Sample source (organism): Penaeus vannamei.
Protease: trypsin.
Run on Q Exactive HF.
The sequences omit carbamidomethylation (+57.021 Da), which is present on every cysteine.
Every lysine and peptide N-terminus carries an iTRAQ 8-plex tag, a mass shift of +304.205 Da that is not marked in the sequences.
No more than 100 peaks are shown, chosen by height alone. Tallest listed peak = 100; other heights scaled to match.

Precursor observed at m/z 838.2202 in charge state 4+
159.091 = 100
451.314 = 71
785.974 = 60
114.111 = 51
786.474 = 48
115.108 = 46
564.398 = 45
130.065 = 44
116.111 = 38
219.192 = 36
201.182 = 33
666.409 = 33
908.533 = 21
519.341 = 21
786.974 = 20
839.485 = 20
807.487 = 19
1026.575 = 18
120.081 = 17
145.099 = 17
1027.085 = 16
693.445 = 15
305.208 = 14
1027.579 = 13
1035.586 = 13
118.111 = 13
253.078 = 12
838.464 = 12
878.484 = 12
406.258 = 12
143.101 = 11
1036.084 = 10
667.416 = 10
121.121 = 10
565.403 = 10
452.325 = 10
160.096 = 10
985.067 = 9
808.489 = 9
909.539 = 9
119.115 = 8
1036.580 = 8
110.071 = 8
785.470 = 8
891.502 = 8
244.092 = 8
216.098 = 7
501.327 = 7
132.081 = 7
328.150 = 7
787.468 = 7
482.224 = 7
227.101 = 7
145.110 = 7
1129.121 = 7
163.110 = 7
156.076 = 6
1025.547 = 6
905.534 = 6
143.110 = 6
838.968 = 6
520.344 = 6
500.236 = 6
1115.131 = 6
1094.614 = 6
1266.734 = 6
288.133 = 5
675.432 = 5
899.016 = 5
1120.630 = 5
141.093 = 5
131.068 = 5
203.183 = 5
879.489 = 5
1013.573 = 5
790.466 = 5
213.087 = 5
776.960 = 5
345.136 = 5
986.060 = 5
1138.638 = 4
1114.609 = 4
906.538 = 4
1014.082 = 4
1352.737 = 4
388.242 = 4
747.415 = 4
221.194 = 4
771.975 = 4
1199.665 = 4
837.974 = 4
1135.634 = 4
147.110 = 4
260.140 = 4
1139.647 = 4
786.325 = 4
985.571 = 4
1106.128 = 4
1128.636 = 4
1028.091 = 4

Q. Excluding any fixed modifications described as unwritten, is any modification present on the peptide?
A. None to report.

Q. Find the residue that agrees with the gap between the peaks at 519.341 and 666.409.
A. A difference of 147.068 is observed; it matches phenylalanine (F), residue mass 147.068.

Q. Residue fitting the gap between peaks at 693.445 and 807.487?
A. Between the peaks lies a gap of 114.042, matching asparagine (N), for which the residue mass is 114.043.

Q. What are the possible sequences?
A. TIFPDFLKPETATWWTNELK
Assignment confidence: 99%

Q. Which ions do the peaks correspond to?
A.
y1: 451.314
y2: 564.398
y3: 693.445
y4: 807.487
y5: 908.533
y6: 1094.614
b1: 406.258
b2: 519.341
b3: 666.409
b5: 878.484
b6: 1025.547
b7: 1138.638
b8^2: 785.974
b10^2: 899.016
b12^2: 985.067
b13^2: 1035.586
b14^2: 1128.636
y3-H2O: 675.432
y4-NH3: 790.466
y5-NH3: 891.502
b2-H2O: 501.327
b7-H2O: 1120.630
b8-H2O^2: 776.960
b13-H2O^2: 1026.575
int. PD: 213.087
int. TN: 216.098
int. PE: 227.101
int. NE: 244.092
int. TW-CO: 260.140
int. TW: 288.133
int. PET: 328.150
int. TNE: 345.136
int. PETAT: 500.236
int. PDFLK: 905.534
imm. W: 159.091
whole tag: 305.208
reporter: 114.111
reporter: 115.108
reporter: 116.111
reporter: 118.111
reporter: 119.115
reporter: 121.121
imm. W iso1: 160.096
b2 iso1: 520.344
y2 iso1: 565.403
b3 iso1: 667.416
b8^2 iso1: 786.474
b8^2 iso2: 786.974
y4 iso1: 808.489
b5 iso1: 879.489
int. PDFLK iso1: 906.538
y5 iso1: 909.539
b12^2 iso1: 985.571
b13-H2O^2 iso1: 1027.085
b13-H2O^2 iso2: 1027.579
b13^2 iso1: 1036.084
b13^2 iso2: 1036.580
b7 iso1: 1139.647

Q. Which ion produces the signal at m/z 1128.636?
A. Ion: b14^2. m/z: 1128.636. Corresponds to the first 14 residues (TIFPDFLKPETATW), charge 2+.

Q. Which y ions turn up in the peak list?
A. y1, y2, y3, y4, y5 and y6.

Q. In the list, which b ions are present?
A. b1, b2, b3, b5, b6, b7, b8, b10, b12, b13 and b14.